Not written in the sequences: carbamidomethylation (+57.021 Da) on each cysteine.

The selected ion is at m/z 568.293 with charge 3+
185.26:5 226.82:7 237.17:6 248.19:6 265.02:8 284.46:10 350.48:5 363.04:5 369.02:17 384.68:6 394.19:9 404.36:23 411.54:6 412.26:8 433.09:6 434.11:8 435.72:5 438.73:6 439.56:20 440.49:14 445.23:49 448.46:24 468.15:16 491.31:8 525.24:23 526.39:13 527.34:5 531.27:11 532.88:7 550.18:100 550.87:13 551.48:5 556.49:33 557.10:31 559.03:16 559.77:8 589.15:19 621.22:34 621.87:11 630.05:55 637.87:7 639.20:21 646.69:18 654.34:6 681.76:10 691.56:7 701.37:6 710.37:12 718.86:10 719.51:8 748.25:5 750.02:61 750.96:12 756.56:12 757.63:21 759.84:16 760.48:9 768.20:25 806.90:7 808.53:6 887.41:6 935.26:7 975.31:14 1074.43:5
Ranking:
1. SAGM(+15.99)YQGLAFGGSKKGK 90%
Modifications: oxidation on M4
Theoretical neutral mass: 1701.8508 Da
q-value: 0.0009
Protein match: Dickkopf-related protein 2 (DKK2, Q9UBU2)
Observed mass: 1701.857 Da
Residues the ladder does not order: S1-M4, G7-A9, F10-G11, G12-K15, G16-K17
Peak identities: 550.18 is b11^2; 750.02 is b15^2; 448.46 is b9^2; 525.24 is y11^2; 589.15 is y12^2; 654.34 is b6; 363.04 is b4

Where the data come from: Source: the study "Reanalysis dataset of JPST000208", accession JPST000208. The sample was taken from Homo sapiens. Digestion protease: trypsin. Instrument used: LTQ Orbitrap Velos. Low-resolution MS/MS; allow 0.5 m/z on fragment masses.